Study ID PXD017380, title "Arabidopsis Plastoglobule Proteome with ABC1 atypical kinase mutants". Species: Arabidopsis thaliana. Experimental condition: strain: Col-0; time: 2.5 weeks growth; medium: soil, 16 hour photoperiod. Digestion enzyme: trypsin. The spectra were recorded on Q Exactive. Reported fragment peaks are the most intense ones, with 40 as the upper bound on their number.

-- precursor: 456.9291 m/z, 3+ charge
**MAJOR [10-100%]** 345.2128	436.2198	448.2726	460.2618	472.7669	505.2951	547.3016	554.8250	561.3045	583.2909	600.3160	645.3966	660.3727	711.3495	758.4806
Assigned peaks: {"y6": 645.3966, "y7 +L": 758.4806, "y8^2+ +H": 448.2726, "y9^2+ +N": 505.2951, "y10^2+ +V": 554.8250, "b10^2+": 561.3045, "b5-CH4SO": 547.3016}
Ranked matches: {"M(+15.99)LVNHLGLNLTK": "99%"}
Modified residues: oxidation on M1
Precursor mass error: +4.4 ppm
Intensity explained: 46%
Cleavages seen: 6 of 11